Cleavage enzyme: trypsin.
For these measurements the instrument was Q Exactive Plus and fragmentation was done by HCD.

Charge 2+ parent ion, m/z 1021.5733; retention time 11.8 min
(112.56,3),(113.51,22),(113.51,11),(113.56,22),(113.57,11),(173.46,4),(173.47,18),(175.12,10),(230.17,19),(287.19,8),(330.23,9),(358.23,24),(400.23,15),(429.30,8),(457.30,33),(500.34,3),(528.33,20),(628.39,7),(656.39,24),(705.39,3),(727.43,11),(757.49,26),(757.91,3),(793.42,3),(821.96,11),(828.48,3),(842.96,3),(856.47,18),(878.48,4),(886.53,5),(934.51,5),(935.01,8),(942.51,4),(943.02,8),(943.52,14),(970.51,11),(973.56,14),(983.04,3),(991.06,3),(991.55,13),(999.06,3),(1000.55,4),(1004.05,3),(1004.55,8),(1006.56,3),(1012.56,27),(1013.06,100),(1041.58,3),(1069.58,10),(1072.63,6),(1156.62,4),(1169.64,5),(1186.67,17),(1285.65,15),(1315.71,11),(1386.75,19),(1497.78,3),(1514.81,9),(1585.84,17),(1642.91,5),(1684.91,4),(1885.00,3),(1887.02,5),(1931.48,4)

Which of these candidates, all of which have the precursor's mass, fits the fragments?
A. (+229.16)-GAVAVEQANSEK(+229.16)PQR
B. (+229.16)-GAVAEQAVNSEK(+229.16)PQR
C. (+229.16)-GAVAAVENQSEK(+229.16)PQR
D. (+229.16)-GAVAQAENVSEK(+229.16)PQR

(+229.16)-GAVAQAENVSEK(+229.16)PQR, option D. Tally of matched b and y ions: 22 for A, 24 for B, 22 for C and 30 for D.

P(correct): 99%
Interpreted peaks:
- 175.12: y1
- 230.17: cleaved tag
- 287.19: b1
- 330.23: a2
- 358.23: b2
- 400.23: y3
- 429.30: a3
- 457.30: b3
- 500.34: a4
- 528.33: b4
- 628.39: a5
- 656.39: b5
- 727.43: b6
- 757.49: y4
- 757.91: y11²⁺
- 793.42: y12²⁺
- 821.96: b12²⁺
- 828.48: a7
- 842.96: y13²⁺
- 856.47: b7
- 878.48: y14²⁺
- 886.53: y5
- 934.51: b14²⁺
- 935.01: b14²⁺+i
- 942.51: a8
- 970.51: b8
- 973.56: y6
- 1012.56: precursor-H2O²⁺
- 1013.06: precursor-NH3²⁺
- 1041.58: a9
- 1069.58: b9
- 1072.63: y7
- 1156.62: b10
- 1169.64: y8-NH3
- 1186.67: y8
- 1285.65: b11
- 1315.71: y9
- 1386.75: y10
- 1497.78: y11-NH3
- 1514.81: y11
- 1585.84: y12
- 1642.91: b12
- 1684.91: y13